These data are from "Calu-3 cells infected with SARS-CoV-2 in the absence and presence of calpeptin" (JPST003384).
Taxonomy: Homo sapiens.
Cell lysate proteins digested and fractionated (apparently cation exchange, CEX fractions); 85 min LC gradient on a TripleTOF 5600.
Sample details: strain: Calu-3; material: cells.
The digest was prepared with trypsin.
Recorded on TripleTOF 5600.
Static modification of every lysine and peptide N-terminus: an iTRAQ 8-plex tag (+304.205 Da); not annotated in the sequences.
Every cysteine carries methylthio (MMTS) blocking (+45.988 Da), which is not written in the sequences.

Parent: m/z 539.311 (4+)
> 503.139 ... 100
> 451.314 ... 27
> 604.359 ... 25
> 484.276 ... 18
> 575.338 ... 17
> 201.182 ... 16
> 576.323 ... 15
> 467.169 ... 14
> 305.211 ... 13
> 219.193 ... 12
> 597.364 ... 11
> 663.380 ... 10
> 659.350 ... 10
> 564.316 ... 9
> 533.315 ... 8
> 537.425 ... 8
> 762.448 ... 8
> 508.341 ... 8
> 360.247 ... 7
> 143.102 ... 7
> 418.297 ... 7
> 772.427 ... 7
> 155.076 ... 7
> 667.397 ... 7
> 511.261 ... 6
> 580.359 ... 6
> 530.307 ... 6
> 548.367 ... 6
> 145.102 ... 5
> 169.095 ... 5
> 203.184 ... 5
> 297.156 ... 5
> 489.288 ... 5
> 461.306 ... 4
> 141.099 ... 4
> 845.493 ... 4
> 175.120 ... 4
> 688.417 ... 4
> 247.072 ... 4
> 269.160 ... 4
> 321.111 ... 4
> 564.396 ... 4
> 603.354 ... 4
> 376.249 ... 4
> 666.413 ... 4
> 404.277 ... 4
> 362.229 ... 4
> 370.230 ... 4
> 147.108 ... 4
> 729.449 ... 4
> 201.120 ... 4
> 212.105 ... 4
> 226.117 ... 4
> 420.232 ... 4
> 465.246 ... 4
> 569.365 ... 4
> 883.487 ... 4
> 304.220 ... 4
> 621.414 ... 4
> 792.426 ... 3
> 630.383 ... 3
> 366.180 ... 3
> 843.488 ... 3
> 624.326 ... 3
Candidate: AMGVVVATGVNTEIGK - high
Mods: only the fixed ones
Formula: C80[13C]14H164N24[15N]2O28S
Matched intensity: 16%
Bond coverage: 7 of 15
From protein: Sarcoplasmic/endoplasmic reticulum calcium ATPase 2 (ATP2A2, P16615)
Residues: 219-234
Taxon: Homo sapiens
Order not shown by the fragments: M2-G3, V6-E13
Fragment assignments: 305.211 cleaved tag, 376.249 b1, 451.314 y1, 489.288 b2-H2O, 508.341 y2, 564.316 b3, 621.414 y3, 663.380 b4, 762.448 b5